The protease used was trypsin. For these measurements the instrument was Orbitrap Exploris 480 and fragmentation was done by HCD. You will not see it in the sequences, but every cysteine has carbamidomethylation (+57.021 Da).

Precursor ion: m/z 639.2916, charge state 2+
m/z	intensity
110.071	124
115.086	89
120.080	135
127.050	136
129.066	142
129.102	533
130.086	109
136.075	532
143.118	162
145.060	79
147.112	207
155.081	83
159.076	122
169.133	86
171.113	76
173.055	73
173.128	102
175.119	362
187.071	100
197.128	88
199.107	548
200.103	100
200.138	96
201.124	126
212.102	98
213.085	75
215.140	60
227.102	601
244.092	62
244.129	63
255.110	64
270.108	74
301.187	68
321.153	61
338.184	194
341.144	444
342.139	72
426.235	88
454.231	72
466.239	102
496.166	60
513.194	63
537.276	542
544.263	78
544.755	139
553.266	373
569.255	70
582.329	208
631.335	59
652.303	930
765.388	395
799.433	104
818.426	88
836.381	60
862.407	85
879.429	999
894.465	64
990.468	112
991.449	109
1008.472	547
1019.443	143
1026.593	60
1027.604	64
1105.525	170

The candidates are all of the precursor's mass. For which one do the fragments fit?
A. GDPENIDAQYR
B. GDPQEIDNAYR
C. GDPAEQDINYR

A, sequence GDPENIDAQYR. Matched b and y fragment ions: 13 for A, 7 for B and 8 for C.

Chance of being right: 99%
Fragment matches:
* 136.075 = imm Y
* 145.060 = a_2
* 159.076 = internal DA-CO
* 173.055 = b_2
* 175.119 = y_1
* 187.071 = internal DA
* 199.107 = internal PE-CO
* 200.103 = internal AQ
* 213.085 = internal DP
* 227.102 = internal PE
* 244.092 = internal EN
* 270.108 = b_3
* 321.153 = y_2-NH3
* 338.184 = y_2
* 341.144 = internal PEN
* 454.231 = internal PENI
* 466.239 = y_3
* 496.166 = b_5-NH3
* 513.194 = b_5
* 537.276 = y_4
* 544.263 = y_9-H2O 2+
* 544.755 = y_9-NH3 2+
* 553.266 = y_9 2+
* 569.255 = internal PENID
* 652.303 = y_5
* 765.388 = y_6
* 862.407 = y_7-NH3
* 879.429 = y_7
* 990.468 = y_8-H2O
* 991.449 = y_8-NH3
* 1008.472 = y_8
* 1105.525 = y_9